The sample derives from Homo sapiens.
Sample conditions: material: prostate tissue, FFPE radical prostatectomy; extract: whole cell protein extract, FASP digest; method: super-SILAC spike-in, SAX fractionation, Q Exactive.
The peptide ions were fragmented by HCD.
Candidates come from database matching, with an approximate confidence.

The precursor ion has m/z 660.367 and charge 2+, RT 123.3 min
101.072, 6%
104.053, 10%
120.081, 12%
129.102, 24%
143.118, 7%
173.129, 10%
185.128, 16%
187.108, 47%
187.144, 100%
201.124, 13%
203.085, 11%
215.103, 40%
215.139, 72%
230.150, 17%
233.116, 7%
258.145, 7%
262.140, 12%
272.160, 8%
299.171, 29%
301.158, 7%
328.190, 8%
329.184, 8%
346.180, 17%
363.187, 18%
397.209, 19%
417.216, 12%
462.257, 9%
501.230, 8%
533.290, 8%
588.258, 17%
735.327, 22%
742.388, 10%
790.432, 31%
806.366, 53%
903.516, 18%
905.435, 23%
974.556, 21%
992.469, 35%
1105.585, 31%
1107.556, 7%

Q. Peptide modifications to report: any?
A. Yes, specifically deamidation on N13.

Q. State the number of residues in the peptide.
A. 13 residues.

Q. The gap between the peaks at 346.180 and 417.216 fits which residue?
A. The residue matching the gap of 71.036 is alanine (A), residue mass 71.037.

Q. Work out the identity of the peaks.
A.
262.140  y2
363.187  y3
462.257  y4
533.290  y5
790.432  y8
903.516  y9
974.556  y10
1105.585  y11
215.139  b2
346.180  b3
417.216  b4
187.144  a2
173.129  internal SL-CO
185.128  internal AL
201.124  internal SL
203.085  internal MA
230.150  internal TK
258.145  internal LGS
272.160  internal SLA
329.184  internal ALGS
104.053  M immonium

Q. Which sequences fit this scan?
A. TLMALGSLAVTKN[Deamidated]
Confidence in the match: very strong, 99%

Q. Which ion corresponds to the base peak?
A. m/z 187.144 represents a2, namely the first 2 residues (TL), charge 1+, minus CO.